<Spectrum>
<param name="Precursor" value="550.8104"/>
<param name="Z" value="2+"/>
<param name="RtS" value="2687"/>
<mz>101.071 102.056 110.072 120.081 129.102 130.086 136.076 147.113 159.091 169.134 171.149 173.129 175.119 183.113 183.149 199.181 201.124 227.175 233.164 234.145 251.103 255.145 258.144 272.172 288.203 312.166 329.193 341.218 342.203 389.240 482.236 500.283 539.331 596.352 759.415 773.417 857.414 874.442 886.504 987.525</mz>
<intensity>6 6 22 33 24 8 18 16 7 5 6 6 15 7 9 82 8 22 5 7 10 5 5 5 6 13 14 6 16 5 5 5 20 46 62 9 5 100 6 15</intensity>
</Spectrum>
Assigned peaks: 175.12 is y(1) +R | 272.17 is y(2) +P | 329.19 is y(3) +G | 539.33 is y(5) +PI | 596.35 is y(6) +G | 759.42 is y(7) +Y | 874.44 is y(8) +D | 987.53 is y(9) +L | 227.18 is b(2) +LL | 342.20 is b(3) +D | 255.15 is y(2)-NH3 | 312.17 is y(3)-NH3 | 857.41 is y(8)-NH3 | 199.18 is a(2) | 136.08 is immonium Y
Best match: LLDYGPIGPR (99%)
Modified residues: none | Explained intensity: 65% | Cleavages seen: 8 of 9 | Species: Drosophila melanogaster | Observed mass: 1099.606 Da | Stretches of unproven order: P6-I7

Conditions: Biological source: Drosophila melanogaster. Ovaries from about 100 w1118 flies lysed in RIPA buffer, Nxf3 immunoprecipitated with an antibody on protein A/G magnetic beads, trypsin-digested on beads, analysed on a Q Exactive HF and searched with SequestHT in Proteome Discoverer 2.2. Recorded for this sample: strain: w1118; material: ovary; genotype: wild type (control); time: 3-5 days old; treatment: Nxf3 immunoprecipitation; extract: anti-Nxf3 immunoprecipitate, on-bead trypsin digest. enzyme=trypsin. The spectra come from Q Exactive HF, and fragmentation was by HCD.